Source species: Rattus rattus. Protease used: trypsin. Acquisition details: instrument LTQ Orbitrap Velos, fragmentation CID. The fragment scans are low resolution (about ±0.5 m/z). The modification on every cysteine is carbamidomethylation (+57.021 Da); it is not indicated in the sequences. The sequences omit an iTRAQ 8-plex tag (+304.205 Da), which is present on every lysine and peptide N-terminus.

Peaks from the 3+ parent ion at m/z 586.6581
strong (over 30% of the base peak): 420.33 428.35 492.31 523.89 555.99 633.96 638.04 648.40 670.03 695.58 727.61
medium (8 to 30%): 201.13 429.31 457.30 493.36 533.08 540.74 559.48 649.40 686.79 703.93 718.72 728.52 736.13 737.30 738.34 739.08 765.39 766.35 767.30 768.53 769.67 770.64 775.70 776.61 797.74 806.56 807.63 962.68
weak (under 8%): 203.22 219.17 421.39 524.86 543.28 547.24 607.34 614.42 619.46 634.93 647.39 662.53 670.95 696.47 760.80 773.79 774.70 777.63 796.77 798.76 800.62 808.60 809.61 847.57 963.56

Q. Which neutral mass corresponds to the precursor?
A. With 1.00728 as the proton mass, (m/z − 1.00728) × 3 = 1756.952 Da.

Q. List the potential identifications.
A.
1) DLDKADGM[Oxidation]IR (confident, 99%)

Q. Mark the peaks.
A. 492.31 -> y4, 607.34 -> y5, 555.99 -> y7^2, 670.03 -> y9^2, 420.33 -> b1, 648.40 -> b3, 633.96 -> b6^2, 662.53 -> b7^2, 736.13 -> b8^2, 421.39 -> b1+i, 493.36 -> y4+i, 649.40 -> b3+i

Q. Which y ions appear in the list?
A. y4, y5, y7 and y9.